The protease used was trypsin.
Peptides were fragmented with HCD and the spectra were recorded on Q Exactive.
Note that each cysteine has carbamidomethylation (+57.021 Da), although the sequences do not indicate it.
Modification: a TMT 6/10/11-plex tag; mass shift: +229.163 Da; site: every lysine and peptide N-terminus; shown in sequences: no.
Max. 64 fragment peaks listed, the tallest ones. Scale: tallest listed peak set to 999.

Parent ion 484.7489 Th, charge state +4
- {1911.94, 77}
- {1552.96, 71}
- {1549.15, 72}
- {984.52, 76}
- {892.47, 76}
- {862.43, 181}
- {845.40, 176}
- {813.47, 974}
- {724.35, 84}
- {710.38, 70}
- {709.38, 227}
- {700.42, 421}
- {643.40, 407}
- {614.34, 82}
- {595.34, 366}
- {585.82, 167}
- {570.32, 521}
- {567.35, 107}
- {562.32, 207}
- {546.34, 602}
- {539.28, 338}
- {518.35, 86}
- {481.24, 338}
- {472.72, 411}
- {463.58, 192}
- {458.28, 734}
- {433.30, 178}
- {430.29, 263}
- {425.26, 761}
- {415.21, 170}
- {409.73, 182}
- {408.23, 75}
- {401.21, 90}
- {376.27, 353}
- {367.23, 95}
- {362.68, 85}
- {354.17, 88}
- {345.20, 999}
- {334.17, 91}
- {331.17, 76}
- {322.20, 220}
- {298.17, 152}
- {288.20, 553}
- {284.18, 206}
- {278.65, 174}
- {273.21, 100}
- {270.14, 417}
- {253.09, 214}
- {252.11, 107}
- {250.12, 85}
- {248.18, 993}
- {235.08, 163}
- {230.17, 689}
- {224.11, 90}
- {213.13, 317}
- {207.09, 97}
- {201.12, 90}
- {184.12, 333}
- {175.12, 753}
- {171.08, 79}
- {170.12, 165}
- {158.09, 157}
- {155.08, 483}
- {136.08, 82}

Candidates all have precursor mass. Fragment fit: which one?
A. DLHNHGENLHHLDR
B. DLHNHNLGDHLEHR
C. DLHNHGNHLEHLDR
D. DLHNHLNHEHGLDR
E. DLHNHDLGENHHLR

Select E (DLHNHDLGENHHLR). Matched b and y fragment ions: 6 for A, 6 for B, 6 for C, 6 for D and 12 for E.

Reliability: firm
Fragment ions: 158.09 y1-NH3+; 175.12 y1+; 213.13 y3++; 224.11 internal HN-CO; 230.17 tag ion; 252.11 internal HN; 253.09 internal HD; 288.20 y2+; 298.17 b3++; 345.20 b1+; 408.23 y3-NH3+; 415.21 b5-NH3++; 425.26 y3+; 430.29 a2+; 458.28 b2+; 472.72 b6-NH3++; 481.24 b6++; 562.32 y4+; 567.35 a3+; 595.34 b3+; 709.38 b4+; 845.40 y7-NH3+; 862.43 y7+